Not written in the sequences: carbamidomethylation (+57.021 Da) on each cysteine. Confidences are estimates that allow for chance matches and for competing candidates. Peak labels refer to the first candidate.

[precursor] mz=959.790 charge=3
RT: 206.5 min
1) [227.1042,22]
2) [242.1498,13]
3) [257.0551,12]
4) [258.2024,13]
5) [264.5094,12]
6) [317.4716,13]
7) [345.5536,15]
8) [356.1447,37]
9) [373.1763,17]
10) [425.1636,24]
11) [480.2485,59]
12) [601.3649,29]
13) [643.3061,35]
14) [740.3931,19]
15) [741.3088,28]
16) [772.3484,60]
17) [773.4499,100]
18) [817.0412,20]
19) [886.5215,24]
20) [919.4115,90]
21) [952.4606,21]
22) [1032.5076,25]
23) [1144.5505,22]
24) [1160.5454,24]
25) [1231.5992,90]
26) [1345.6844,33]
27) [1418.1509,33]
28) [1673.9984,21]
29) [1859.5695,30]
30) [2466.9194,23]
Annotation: int(PEE) 356.14, y4+ 480.25, y5+ 643.31, y6+ 772.35, y7+ 919.41, y8+ 1032.51, y9+ 1160.55, y10+ 1231.60
Rank 1: QTMVAMSQTPEESLLAQLFEYGFEK
Reliability: 90%
Modified residues: none
Measured neutral mass: 2876.348 Da
Residues whose order the peaks leave open: Q1-L15, G22-K25

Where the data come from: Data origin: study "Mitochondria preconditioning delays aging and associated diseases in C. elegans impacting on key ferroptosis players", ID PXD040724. The sample was sourced from Caenorhabditis elegans. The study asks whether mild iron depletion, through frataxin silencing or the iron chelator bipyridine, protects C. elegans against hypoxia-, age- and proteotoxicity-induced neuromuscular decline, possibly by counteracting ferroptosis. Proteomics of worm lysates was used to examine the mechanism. The digest was prepared with trypsin. Instrument of acquisition: Q Exactive.